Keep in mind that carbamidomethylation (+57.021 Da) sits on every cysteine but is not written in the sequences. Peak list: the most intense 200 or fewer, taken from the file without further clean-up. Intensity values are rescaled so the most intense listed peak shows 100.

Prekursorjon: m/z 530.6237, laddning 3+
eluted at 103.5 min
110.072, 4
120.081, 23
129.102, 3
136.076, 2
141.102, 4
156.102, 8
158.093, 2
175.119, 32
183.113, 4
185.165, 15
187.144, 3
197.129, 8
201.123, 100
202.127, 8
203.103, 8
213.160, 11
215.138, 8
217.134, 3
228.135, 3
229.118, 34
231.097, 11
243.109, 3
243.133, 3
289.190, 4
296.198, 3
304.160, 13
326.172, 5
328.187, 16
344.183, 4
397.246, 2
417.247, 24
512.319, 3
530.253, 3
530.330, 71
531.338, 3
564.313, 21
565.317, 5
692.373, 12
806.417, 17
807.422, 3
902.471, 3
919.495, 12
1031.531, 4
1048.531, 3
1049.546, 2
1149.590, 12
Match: DIVLTELNQFIER
Conf.: 99%
Mods: none
Elemental formula: C71H116N18O23
Mass error: +2.0 ppm
Intensity explained: 76%
Bonds covered: 10 of 12
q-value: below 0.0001
Organism: Myxococcus xanthus
Observed mass: 1588.849 Da
Order not shown by the fragments: D1-I2, T5-E6
Ion assignments: {"175.119": "y1", "304.160": "y2", "417.247": "y3", "564.313": "y4", "692.373": "y5", "806.417": "y6", "919.495": "y7", "1149.590": "y9", "229.118": "b2", "328.187": "b3", "158.093": "y1-NH3", "902.471": "y7-NH3", "201.123": "a2", "185.165": "int IV-CO", "187.144": "int LT-CO", "197.129": "int LT-H2O", "203.103": "int TE-CO", "213.160": "int IV", "215.138": "int LT", "228.135": "int LN", "231.097": "int TE", "243.109": "int NQ", "243.133": "int EL", "326.172": "int LTE-H2O", "344.183": "int LTE", "120.081": "imm F", "202.127": "a2 iso1", "565.317": "y4 iso1", "807.422": "y6 iso1"}

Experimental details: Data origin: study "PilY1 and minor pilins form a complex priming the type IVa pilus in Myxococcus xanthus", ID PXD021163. The sample was sourced from Myxococcus xanthus DK 1622. Recorded for this sample: strain: DK1622 derivative. Proteolysis: trypsin. Mass spectrometer: Q Exactive.